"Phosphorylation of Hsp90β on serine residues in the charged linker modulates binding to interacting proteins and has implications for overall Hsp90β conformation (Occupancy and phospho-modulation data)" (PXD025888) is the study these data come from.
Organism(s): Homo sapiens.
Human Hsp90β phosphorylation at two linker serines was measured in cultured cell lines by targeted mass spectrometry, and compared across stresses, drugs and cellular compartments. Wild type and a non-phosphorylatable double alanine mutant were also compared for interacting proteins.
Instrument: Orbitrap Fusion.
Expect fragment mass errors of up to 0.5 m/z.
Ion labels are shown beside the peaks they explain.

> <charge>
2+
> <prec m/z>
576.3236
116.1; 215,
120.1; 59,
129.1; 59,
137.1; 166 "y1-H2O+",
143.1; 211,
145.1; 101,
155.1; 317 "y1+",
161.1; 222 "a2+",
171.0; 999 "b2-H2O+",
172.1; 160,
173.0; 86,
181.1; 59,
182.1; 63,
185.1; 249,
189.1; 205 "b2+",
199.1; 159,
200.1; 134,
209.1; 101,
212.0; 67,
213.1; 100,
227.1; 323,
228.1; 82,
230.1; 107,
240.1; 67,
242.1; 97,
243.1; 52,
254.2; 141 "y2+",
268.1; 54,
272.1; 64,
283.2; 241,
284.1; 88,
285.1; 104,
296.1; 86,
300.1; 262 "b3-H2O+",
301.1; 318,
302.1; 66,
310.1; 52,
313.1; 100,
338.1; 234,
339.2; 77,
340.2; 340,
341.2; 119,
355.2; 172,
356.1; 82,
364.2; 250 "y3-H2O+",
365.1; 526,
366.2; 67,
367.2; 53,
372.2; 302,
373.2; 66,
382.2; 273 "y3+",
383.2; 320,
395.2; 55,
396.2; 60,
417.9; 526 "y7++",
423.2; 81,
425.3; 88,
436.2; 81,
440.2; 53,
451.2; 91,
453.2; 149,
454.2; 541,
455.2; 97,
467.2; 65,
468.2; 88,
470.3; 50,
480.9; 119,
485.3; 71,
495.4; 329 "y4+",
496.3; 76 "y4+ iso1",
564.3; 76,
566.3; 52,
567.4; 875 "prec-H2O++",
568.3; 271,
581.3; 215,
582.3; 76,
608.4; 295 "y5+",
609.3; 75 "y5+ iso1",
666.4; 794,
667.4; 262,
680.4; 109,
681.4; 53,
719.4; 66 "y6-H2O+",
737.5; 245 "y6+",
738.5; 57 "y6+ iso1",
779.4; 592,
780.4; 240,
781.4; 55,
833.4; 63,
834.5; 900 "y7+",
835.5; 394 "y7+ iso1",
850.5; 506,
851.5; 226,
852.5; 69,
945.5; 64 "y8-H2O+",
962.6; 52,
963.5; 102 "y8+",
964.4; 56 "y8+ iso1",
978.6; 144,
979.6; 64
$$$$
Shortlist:
#1 STEPELIQVK[Label:13C(6)15N(2)]	confident, 99%
Molecular formula: C44[13C]6H86N10[15N]2O18 | Monoisotopic mass: 1150.6325 Da | Precursor error: +0.1 ppm | Share of listed intensity explained: 37% | Source protein: Neutral amino acid transporter B(0) (SLC1A5, Q15758) | Taxon: Homo sapiens | Precursor neutral mass: 1150.633 Da | Stretches of unproven order: S1-T2